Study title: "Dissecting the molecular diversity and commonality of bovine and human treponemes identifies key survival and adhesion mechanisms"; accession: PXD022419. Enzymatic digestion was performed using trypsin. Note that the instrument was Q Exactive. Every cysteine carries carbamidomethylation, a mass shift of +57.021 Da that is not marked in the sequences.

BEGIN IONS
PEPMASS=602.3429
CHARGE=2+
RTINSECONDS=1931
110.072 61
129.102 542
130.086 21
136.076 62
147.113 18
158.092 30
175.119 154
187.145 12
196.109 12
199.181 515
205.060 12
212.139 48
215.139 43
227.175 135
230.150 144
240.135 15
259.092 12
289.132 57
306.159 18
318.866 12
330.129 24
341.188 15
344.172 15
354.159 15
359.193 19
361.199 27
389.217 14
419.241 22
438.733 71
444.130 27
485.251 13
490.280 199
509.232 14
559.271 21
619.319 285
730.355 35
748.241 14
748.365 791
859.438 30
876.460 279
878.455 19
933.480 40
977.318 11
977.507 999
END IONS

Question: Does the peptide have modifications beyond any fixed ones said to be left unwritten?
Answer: None.

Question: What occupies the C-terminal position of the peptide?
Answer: Arginine, R.

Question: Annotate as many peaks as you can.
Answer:
- 158.092: y1-NH3
- 175.119: y1
- 187.145: internal-IT-CO
- 199.181: a2
- 212.139: internal-TK-H2O
- 215.139: internal-IT
- 227.175: b2
- 230.150: internal-TK
- 259.092: internal-EE
- 289.132: y2-NH3
- 306.159: y2
- 330.129: internal-EEA
- 359.193: internal-TKE
- 419.241: y3
- 438.733: y7²⁺
- 490.280: y4
- 619.319: y5
- 730.355: y6-H2O
- 748.365: y6
- 859.438: y7-NH3
- 876.460: y7
- 977.507: y8

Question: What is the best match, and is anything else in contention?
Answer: LITKEEAIMR [0.99]

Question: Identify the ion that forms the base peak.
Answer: The peak at m/z 977.507 belongs to y8, i.e. the last 8 residues (TKEEAIMR), charge 1+.

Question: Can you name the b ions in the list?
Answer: b2.

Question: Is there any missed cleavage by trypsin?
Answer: Yes, 1; the enzyme did not cut after K4.

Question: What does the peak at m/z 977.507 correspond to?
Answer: Peak m/z 977.507 -> y8: the last 8 residues (TKEEAIMR), charge 1+.